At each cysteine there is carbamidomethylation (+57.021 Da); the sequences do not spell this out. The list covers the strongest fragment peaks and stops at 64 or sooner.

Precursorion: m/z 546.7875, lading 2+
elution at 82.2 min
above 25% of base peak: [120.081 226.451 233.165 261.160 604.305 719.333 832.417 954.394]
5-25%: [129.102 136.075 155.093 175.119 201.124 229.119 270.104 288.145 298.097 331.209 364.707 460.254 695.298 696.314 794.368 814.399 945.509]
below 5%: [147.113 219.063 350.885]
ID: FLLDGSEGVR (prob. 99%)
Elemental formula: C48H77N13O16
Calculated monoisotopic mass: 1091.5611 Da
Share of listed intensity explained: 63%
Protein match: Collagen alpha-3(VI) chain (COL6A3, P12111)
Protein positions: 1032-1041
Species: Homo sapiens
Termini: one end was not made by the enzyme
Annotation:
* 120.08 = imm(F)
* 175.12 = y1
* 201.12 = int. LD-CO
* 229.12 = int. LD
* 233.17 = a2
* 261.16 = b2
* 331.21 = y3
* 460.25 = y4
* 604.31 = y6
* 719.33 = y7
* 832.42 = y8
* 945.51 = y9

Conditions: Sample: Homo sapiens. Conditions of this sample: material: decellularized placental extracellular matrix. enzyme=trypsin. Instrument: Orbitrap Exploris 480.